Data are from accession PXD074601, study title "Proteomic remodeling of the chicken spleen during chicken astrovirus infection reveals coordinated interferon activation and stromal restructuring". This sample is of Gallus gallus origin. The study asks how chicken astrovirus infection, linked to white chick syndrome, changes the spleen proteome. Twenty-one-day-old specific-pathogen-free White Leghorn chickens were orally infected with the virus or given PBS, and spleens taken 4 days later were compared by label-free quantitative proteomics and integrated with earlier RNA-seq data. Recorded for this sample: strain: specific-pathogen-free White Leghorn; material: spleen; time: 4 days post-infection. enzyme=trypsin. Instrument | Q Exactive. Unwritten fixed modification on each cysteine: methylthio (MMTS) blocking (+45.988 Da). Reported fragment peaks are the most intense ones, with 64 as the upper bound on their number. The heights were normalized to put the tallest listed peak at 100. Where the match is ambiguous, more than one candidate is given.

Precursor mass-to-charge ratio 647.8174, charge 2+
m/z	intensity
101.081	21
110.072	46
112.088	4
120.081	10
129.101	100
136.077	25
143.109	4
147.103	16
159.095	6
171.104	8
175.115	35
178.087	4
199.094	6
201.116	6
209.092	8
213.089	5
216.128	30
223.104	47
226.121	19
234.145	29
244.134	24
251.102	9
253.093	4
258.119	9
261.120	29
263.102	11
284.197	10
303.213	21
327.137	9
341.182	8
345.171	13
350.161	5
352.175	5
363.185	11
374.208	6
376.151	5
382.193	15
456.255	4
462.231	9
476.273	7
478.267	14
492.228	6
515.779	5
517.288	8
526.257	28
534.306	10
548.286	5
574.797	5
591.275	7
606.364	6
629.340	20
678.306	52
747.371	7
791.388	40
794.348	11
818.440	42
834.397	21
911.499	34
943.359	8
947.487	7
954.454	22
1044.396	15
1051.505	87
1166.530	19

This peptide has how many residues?
It has 11 residues.

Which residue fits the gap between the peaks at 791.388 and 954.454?
It works out to 163.066, which fits tyrosine (Y) (residue mass 163.063).

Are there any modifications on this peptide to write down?
Modifications to report: none.

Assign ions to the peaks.
462.231 is y4, 591.275 is y5, 678.306 is y6, 791.388 is y7, 954.454 is y8, 1051.505 is y9, 526.257 is y9^2, 1166.530 is y10, 341.182 is b3, 226.121 is b2-H2O, 374.208 is internal PYI, 376.151 is internal DPY, 112.088 is Imm-R-NH3, 136.077 is Imm-Y

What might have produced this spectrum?
KDPYISEEASR - 0.99

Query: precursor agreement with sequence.
Theoretical m/z 647.8173; mass error +0.1 ppm.

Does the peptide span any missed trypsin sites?
The sequence shows 1: after K1.

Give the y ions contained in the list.
y4, y5, y6, y7, y8, y9 and y10.

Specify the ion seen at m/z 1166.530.
m/z 1166.530, ion y10, the last 10 residues (DPYISEEASR), charge 1+.